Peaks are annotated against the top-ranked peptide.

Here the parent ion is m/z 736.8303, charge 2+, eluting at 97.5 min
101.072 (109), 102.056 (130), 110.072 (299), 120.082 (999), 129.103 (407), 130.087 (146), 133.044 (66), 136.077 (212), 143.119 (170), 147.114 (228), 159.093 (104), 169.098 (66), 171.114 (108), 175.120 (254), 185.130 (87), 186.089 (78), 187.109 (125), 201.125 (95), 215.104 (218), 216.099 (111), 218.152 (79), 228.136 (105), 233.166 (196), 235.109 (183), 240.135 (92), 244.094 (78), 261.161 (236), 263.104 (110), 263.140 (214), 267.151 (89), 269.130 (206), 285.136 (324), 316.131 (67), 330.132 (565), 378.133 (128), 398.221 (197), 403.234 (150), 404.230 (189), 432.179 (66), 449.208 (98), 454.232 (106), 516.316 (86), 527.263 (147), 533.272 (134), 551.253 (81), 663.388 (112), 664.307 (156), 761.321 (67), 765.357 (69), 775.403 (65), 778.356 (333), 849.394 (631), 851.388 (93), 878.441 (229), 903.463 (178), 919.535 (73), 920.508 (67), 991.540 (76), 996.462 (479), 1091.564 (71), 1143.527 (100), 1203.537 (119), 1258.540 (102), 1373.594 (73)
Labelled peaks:
imm. Q: 101.072
imm. E: 102.056
imm. F: 120.082
y1: 175.120
int. AN: 186.089
a2: 187.109
b2: 215.104
int. DF-CO: 235.109
int. DF: 263.104
b3: 330.132
int. DDF: 378.133
y3: 404.230
y4: 533.272
y5: 664.307
y6-NH3: 761.321
y6: 778.356
y7: 849.394
y8: 996.462
y9: 1143.527
y11: 1373.594
Assignment: VDDFFANMETQR, 0.99
Molecular formula: C63H93N17O22S
Mass error: +4.0 ppm
Share of listed intensity explained: 46%
Protein's organism: Candida albicans
Measured neutral mass: 1471.646 Da
Order not shown by the fragments: T10-Q11

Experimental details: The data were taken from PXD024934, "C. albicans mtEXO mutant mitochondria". The material is from Candida albicans. Sample details: material: isolated mitochondria; extract: FASP trypsin digest. The peptides result from digestion with trypsin. Note that the data were acquired on LTQ Orbitrap Elite with HCD fragmentation.